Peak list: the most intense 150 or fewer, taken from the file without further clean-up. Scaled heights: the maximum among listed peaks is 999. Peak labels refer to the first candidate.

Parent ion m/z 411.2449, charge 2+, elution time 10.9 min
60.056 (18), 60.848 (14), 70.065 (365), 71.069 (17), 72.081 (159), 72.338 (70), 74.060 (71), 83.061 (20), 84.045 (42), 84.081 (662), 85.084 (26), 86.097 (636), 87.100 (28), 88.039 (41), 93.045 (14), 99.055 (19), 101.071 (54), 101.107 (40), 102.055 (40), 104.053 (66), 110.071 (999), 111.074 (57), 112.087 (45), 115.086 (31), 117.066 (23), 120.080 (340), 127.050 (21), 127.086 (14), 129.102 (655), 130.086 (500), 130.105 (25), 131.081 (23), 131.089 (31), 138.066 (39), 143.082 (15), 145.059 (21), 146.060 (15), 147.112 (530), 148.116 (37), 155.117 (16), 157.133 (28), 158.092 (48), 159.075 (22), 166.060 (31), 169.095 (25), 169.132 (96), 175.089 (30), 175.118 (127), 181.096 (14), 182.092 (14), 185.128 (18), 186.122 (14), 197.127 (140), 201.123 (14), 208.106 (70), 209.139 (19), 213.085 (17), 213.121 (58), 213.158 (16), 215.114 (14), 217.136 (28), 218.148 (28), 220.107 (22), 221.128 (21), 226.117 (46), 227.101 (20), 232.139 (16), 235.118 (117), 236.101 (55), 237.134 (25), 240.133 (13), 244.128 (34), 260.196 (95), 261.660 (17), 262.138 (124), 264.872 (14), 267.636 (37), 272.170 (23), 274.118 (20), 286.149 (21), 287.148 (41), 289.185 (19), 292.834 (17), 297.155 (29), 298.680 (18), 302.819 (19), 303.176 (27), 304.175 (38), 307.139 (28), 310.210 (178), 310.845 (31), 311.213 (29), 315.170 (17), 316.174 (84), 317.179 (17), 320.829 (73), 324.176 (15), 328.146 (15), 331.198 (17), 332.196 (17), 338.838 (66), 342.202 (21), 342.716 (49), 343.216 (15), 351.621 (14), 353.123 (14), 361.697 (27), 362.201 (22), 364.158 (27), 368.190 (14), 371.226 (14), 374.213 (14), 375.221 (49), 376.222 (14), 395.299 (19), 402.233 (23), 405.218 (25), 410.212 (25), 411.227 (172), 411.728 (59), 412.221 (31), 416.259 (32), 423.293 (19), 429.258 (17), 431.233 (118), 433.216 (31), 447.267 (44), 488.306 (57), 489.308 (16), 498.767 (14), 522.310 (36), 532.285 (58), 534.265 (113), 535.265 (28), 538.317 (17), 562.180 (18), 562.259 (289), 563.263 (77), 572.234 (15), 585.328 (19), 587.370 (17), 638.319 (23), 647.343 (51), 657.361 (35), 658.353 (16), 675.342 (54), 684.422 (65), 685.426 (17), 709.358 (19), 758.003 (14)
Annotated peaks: 147.112 [y1]; 262.138 [y2]; 375.221 [y3]; 488.306 [y4]; 587.370 [y5]; 684.422 [y6]; 342.716 [y6^2+]; 235.118 [b2]; 447.267 [b4]; 129.102 [y1-H2O]; 130.086 [y1-NH3]; 244.128 [y2-H2O]; 316.174 [b3-H2O]; 429.258 [b4-H2O]; 657.361 [b6-H2O]; 169.132 [internal PV-CO]; 197.127 [internal PV]; 213.158 [internal VL]; 310.210 [internal PVL]; 342.202 [internal LID]; 423.293 [internal PVLI]; 538.317 [internal PVLID]; 70.065 [immonium P]; 72.081 [immonium V]; 84.081 [immonium K-NH3]; 86.097 [immonium L/I]; 88.039 [immonium D]; 101.107 [immonium K]; 110.071 [immonium H]; 71.069 [immonium P M+1]; 85.084 [immonium K-NH3 M+1]; 87.100 [immonium L/I M+1]; 111.074 [immonium H M+1]; 130.105 [y1-H2O M+1]; 131.089 [y1-NH3 M+1]; 148.116 [y1 M+1]; 311.213 [internal PVL M+1]; 317.179 [b3-H2O M+1]; 343.216 [y6^2+ M+1]; 376.222 [y3 M+1]; 489.308 [y4 M+1]; 685.426 [y6 M+1]
Best candidate: HPVLIDK, 0.99
Chemical formula: C38H64N10O10; Matched intensity: 60%; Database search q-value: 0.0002; Protein's organism: Nitrospira moscoviensis; Neutral mass: 820.475 Da; Order taken from the database: none

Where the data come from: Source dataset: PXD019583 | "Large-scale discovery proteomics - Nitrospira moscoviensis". Organism(s): Nitrospira moscoviensis. Sample conditions: run type: fraction series; strain: M-1; genome: NZ_CP011801.1; material: cells; medium: NOB mineral salts medium with nitrite; setting: membrane bioreactor, steady state; extract: soluble protein fraction, high pH reversed-phase fractionated; fraction: high pH fraction 2. The enzyme used for digestion was trypsin. Mass spectrometer: Q Exactive.